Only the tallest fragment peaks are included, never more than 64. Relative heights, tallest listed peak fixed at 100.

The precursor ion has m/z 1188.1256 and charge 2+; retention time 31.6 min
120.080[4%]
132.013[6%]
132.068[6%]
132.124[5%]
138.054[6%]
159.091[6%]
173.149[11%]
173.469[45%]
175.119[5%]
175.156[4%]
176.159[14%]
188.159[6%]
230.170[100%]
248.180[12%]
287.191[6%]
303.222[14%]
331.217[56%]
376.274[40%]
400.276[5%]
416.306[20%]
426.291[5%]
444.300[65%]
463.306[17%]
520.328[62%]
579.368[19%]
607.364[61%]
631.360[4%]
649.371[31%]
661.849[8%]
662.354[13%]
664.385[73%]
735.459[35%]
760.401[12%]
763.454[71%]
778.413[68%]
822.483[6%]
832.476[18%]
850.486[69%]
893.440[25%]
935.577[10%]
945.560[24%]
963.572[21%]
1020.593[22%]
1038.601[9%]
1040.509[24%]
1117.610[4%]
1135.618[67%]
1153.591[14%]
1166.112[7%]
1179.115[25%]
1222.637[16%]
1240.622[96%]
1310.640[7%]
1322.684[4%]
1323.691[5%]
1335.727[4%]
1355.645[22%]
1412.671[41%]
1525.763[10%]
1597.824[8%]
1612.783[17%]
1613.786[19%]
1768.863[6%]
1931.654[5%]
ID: [TMT6plex]-TLYGVSIGN[Deamidated]SLFDEEGSK[TMT6plex]
P(correct): 99%
Runners-up: none in contention
PTMs: a TMT 6/10/11-plex tag on the N-terminus, deamidation on N9 and a TMT 6/10/11-plex tag on K18 | Calculated mass: 2374.2310 Da | Mass error: +2.4 ppm | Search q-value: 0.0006 | From protein: Phosphoglycerate kinase (CTHT_0037370, G0S7X8) | Neutral mass: 2374.237 Da | Residues the ladder does not order: none
Explained peaks: 376.274: y_1, 463.306: y_2, 520.328: y_3, 649.371: y_4, 778.413: y_5, 893.440: y_6, 1040.509: y_7, 1153.591: y_8, 1240.622: y_9, 1355.645: y_10, 1412.671: y_11, 1525.763: y_12, 1612.783: y_13, 1768.863: y_15, 331.217: b_1, 444.300: b_2, 607.364: b_3, 664.385: b_4, 763.454: b_5, 850.486: b_6, 963.572: b_7, 1020.593: b_8, 1135.618: b_9, 1335.727: b_11, 1597.824: b_13, 631.360: y_4-H2O, 760.401: y_5-H2O, 426.291: b_2-H2O, 832.476: b_6-H2O, 945.560: b_7-H2O, 1117.610: b_9-H2O, 303.222: a_1, 416.306: a_2, 579.368: a_3, 735.459: a_5, 935.577: a_7, 1179.115: precursor-H2O^2, 120.080: Imm-F, 230.170: intact tag, 1613.786: y_13 isotope

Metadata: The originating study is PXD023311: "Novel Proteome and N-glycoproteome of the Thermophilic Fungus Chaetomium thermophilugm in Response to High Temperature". The origin of the sample is Thermochaetoides thermophila. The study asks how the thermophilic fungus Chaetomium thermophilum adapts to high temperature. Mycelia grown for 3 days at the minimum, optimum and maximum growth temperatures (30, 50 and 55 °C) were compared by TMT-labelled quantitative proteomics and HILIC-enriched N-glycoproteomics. The sample: strain: CGMCC 3.17990; material: mycelium; medium: CCM medium; time: 3 days growth; temperature: 30, 50 and 55 °C mixed in one TMT set; fraction: 13. The peptides come from proteins digested with trypsin. Mass spectrometer Q Exactive Plus, fragmentation HCD.